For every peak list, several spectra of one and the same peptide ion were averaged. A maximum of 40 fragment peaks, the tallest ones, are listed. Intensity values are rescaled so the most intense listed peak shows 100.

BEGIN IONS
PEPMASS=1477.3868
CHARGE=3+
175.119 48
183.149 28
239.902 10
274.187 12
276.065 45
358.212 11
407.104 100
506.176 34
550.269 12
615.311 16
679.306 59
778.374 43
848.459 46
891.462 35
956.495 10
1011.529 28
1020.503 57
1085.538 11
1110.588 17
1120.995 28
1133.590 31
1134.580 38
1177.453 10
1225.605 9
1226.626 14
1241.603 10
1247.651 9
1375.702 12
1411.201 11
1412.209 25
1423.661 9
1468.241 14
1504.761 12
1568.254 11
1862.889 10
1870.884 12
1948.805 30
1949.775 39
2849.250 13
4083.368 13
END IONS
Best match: IAPIFFN(+0.98)TM(+15.99)EDAGALPIEVDVSN(+0.98)LNMGDVIDVYPYKGEVR
Estimated confidence: 40%
Next best: IAPIFFN(+0.98)TMEDAGALPIEVDVSN(+0.98)LNM(+15.99)GDVIDVYPYKGEVR, probability 15%
The doubt is over which residue is modified.
Assigned peaks (best match):
y1 175.119
y2 274.187
y7 848.459
y8 1011.529
y9 1110.588
y10 1225.605
y19++ 1085.538
y26++ 1468.241
y34-NH3++ 1862.889
y10 M+1 1226.626

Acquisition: Origin (species): Escherichia coli. Ion dissociation was performed by HCD.